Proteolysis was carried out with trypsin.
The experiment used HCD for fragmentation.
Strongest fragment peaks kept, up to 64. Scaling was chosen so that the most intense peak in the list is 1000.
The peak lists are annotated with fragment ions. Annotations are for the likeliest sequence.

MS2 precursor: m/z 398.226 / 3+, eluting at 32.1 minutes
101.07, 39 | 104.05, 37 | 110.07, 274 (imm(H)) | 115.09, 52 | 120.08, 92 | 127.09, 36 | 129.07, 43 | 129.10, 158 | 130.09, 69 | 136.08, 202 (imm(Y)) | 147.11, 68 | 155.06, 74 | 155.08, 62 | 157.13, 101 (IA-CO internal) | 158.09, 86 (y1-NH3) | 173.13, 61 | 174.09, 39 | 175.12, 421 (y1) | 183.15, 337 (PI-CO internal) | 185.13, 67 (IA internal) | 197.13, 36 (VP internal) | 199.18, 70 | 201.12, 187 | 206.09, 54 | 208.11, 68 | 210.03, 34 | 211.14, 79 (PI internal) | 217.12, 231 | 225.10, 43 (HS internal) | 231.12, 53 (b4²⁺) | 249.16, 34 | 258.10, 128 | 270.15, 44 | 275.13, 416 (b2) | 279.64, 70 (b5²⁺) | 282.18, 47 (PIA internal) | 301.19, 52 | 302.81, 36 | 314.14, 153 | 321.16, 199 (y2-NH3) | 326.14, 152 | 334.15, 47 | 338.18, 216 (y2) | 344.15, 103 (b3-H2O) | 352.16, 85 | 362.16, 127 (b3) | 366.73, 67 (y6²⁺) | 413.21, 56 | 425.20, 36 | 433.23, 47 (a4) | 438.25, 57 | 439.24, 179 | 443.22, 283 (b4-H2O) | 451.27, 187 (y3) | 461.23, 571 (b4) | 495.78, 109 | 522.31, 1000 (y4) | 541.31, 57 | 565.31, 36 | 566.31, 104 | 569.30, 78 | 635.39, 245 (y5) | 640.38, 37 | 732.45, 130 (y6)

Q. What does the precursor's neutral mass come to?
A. 1191.656 Da, the result of (m/z minus 1.00728) times 3.

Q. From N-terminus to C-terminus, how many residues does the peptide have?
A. Number of residues: 10.

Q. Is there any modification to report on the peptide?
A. No.

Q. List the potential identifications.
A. HHSVPIAIYR (0.99)